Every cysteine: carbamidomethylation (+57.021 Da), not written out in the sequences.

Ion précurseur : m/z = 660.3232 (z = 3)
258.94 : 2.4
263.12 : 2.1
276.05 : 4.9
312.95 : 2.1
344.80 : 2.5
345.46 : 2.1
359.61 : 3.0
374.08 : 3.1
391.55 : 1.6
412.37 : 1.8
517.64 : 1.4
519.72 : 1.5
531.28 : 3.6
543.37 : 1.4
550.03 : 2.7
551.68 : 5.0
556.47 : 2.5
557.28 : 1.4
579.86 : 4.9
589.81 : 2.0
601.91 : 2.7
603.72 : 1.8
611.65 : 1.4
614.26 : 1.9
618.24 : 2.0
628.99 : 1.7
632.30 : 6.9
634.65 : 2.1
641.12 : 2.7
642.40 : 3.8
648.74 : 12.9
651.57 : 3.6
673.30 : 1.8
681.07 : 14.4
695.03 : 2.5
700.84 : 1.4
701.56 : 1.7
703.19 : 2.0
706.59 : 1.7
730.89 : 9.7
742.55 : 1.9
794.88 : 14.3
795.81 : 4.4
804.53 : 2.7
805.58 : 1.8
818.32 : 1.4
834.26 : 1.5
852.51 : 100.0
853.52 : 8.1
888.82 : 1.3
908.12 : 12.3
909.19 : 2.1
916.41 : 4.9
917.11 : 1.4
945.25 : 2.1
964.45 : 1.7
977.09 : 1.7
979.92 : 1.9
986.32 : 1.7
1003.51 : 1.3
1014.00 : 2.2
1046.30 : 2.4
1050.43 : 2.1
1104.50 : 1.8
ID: FQDEVEEVKAGLECGIR
Reliability: 0.99
PTMs: only the fixed ones | Calculated mass: 1977.9466 Da | Share of listed intensity explained: 47% | Backbone bonds with an ion: 6 of 16 | Order not fixed by the main ion series: E4-V5, V8-A10, G11-R17
Fragment matches: y7 804.53; y10(2+) 551.68; y12(2+) 681.07; y14(2+) 794.88; y15(2+) 852.51; y16(2+) 916.41; b2 276.05

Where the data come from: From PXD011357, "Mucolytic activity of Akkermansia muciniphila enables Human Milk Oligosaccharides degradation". The specimen is from Akkermansia muciniphila ATCC BAA-835. Conditions of this sample: strain: Muc T (ATCC BAA-835); material: cells; genotype: wild type; medium: basal medium with 0.5% purified mucin; time: 15 h. Protease: trypsin. Tandem mass spectra were obtained on LTQ Orbitrap by means of CID fragmentation. Fragment tolerance: 0.5 m/z.